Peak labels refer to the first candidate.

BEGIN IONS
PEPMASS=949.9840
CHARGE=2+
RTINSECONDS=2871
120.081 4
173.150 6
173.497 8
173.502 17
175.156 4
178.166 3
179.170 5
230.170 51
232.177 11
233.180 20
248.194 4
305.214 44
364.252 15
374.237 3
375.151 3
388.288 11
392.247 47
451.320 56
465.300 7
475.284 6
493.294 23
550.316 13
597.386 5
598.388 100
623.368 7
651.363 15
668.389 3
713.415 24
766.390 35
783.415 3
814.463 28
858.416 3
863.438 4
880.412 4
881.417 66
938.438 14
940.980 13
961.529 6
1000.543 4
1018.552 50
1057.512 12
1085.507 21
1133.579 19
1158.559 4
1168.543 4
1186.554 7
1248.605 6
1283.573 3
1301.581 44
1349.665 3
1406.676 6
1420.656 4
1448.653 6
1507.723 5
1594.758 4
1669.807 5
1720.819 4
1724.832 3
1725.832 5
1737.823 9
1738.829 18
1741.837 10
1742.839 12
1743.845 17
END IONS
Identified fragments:
451.320 y1
598.388 y2
713.415 y3
814.463 y4
961.529 y5
1018.552 y6
1133.579 y7
1248.605 y8
1349.665 y9
1406.676 y10
1507.723 y11
392.247 b1
493.294 b2
550.316 b3
651.363 b4
766.390 b5
881.417 b6
938.438 b7
1085.507 b8
1186.554 b9
1301.581 b10
1448.653 b11
1000.543 y6-H2O
475.284 b2-H2O
1168.543 b9-H2O
1283.573 b10-H2O
364.252 a1
465.300 a2
623.368 a4
1057.512 a8
1158.559 a9
1420.656 a11
940.980 precursor-H2O^2
375.151 int. TGTD
120.081 immonium F
305.214 tag ion
ID: [TMTpro]-STGTDDGFTDFK[TMTpro] (confidence 99%)
Mods: a TMTpro tag on the N-terminus and a TMTpro tag on K12 | Chemical formula: C71[13C]14H129N15[15N]4O29 | Calculated mass: 1897.9555 Da | Mass error: -1.1 ppm | Intensity explained: 74% | Backbone bonds with an ion: 11 of 11 | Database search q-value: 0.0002 | Protein match: Synergin gamma (Synrg, Q9JKC9) | Location: 659-670 | Organism: Rattus norvegicus | Observed mass: 1897.953 Da | Order taken from the database: none

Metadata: Organism of origin: Rattus norvegicus. Sample details: material: whole brain. Protein cleavage by trypsin. Fragmentation was carried out by HCD, with Orbitrap Fusion as the instrument.